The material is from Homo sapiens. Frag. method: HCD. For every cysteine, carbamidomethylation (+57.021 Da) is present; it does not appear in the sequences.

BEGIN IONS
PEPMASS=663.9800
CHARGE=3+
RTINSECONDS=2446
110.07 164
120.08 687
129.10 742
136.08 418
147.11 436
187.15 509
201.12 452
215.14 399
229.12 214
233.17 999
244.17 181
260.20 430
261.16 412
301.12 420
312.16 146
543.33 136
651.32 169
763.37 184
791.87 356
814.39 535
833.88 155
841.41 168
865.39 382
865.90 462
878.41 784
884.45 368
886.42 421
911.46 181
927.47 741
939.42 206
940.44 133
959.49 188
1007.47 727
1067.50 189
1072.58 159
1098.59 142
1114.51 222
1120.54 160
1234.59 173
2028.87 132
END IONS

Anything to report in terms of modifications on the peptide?
Yes, report oxidation on M3.

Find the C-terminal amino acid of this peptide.
Lysine, K.

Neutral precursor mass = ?
The neutral mass is 1988.918 Da, from (m/z − 1.00728) × 3.

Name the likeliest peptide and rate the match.
IFM[Oxidation]GYQNIEDEEETKK (99%)

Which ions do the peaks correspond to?
imm F 120.08; y1-H2O 129.10; imm Y 136.08; y1 147.11; a2 233.17; b2 261.16; y13²⁺ 791.87; y14²⁺ 865.39; y14²⁺ M+1 865.90; y7 878.41; y8 1007.47; y9 1120.54; y10 1234.59

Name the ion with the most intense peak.
The ion a2 gives the peak at m/z 233.17; it corresponds to the first 2 residues (IF), charge 1+, minus CO.